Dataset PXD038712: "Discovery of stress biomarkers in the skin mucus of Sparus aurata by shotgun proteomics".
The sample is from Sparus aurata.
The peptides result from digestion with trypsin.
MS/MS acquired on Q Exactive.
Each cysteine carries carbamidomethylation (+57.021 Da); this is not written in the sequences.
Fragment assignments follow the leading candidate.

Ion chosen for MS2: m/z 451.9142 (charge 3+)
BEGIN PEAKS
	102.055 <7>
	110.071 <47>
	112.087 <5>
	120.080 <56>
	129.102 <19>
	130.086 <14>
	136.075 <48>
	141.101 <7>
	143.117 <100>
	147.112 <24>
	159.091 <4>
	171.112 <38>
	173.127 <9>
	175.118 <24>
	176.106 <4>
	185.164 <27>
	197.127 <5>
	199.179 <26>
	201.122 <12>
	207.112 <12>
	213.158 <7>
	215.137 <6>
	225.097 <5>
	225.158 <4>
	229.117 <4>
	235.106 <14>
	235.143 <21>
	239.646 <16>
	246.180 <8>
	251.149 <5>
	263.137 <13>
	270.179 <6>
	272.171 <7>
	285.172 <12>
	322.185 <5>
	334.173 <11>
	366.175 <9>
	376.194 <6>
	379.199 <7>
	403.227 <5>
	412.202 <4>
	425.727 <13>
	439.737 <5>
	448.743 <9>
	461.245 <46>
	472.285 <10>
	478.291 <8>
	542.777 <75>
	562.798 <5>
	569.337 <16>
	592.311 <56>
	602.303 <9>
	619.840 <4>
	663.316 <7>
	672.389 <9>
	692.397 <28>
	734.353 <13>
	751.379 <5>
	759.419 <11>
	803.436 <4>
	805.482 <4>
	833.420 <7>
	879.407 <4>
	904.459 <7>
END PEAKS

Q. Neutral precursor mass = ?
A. Take the m/z, subtract 1.00728, multiply what remains by 3, and you get 1352.721 Da.

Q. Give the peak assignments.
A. 112.087 (immonium R-NH3); 120.080 (immonium F); 136.075 (immonium Y); 143.117 (a2); 171.112 (b2); 175.118 (y1); 185.164 (internal-IV-CO); 207.112 (internal-YA-CO); 213.158 (internal-IV); 235.106 (internal-YA); 235.143 (internal-VY-CO); 239.646 (y3²⁺); 263.137 (internal-VY); 270.179 (b3); 322.185 (y2); 334.173 (internal-VYA); 376.194 (y6²⁺); 425.727 (y7²⁺); 461.245 (y8²⁺); 542.777 (y9²⁺); 592.311 (y10²⁺); 663.316 (y5-NH3); 734.353 (y6-NH3); 751.379 (y6); 833.420 (y7-NH3); 904.459 (y8-NH3)

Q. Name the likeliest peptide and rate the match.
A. GIVYAVASDRFR [99%]

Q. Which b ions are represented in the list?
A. b2 and b3.

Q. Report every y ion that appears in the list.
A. y1, y2, y3, y6, y7, y8, y9 and y10.